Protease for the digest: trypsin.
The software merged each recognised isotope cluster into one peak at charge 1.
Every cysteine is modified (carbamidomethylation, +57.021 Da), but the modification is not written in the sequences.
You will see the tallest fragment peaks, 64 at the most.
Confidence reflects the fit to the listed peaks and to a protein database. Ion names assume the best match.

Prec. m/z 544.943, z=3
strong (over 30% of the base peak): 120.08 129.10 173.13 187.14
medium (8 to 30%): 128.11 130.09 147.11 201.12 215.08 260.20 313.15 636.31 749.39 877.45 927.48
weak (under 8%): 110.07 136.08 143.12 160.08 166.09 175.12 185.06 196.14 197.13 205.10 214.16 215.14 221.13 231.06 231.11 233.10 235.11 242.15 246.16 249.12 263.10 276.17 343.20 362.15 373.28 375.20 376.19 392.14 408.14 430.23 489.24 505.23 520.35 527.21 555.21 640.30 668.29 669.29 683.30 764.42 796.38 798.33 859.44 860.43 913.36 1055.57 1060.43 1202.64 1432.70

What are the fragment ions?
147.11 = y1+, 260.20 = y2+, 373.28 = y3+, 187.14 = y3++, 520.35 = y4+, 764.42 = y6+, 927.48 = y7+, 1055.57 = y8+, 1202.64 = y9+, 1432.70 = y11+, 201.12 = b2+, 129.10 = y1-H2O+, 130.09 = y1-NH3+, 173.13 = a2+, 231.06 = int DD, 235.11 = int DF-CO, 263.10 = int DF, 276.17 = int FK, 376.19 = int DFI, 392.14 = int EDF, 408.14 = int YED, 505.23 = int EDFI, 555.21 = int YEDF, 120.08 = imm F, 136.08 = imm Y

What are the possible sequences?
SIDDFKYEDFIIK
Conf.: near certain, 99%

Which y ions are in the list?
y1, y2, y3, y4, y6, y7, y8, y9 and y11.

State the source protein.
Thymidylate synthase (LOC118263325, A0A9R0CW12, Spodoptera frugiperda), residues 271 to 283 (not unique: other genes encoding it, 1).

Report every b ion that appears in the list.
b2.

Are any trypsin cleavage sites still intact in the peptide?
1 found, after K6.